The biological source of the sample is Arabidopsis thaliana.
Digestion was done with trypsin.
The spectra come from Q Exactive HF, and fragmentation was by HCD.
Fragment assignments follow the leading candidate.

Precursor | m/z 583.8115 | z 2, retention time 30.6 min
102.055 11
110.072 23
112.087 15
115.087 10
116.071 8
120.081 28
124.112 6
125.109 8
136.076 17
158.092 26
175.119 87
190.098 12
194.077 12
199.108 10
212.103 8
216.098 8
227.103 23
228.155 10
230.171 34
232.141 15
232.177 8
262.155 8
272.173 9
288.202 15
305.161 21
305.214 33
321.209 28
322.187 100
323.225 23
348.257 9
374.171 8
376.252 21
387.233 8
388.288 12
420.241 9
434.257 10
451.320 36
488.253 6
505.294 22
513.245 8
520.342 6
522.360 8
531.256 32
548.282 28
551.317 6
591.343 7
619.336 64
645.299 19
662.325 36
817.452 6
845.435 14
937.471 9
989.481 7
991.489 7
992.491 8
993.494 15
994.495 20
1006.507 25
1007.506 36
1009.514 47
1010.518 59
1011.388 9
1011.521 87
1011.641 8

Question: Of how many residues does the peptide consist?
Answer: Number of residues: 7.

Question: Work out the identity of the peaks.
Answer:
m/z 322.19: y2
m/z 175.12: y1
m/z 619.34: b3
m/z 662.33: y5
m/z 305.21: cleaved tag
m/z 531.26: y4-NH3
m/z 548.28: y4
m/z 120.08: immonium F
m/z 158.09: y1-NH3
m/z 505.29: b2
m/z 305.16: y2-NH3
m/z 376.25: b1
m/z 645.30: y5-NH3
m/z 112.09: immonium R-NH3
m/z 845.44: b5
m/z 102.06: immonium E
m/z 348.26: a1
m/z 374.17: internal-PEF
m/z 591.34: a3

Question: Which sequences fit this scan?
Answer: (+304.21)-AENPEFR
Posterior probability: 98%

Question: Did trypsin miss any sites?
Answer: No, none.

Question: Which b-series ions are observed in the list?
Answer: b1, b2, b3 and b5.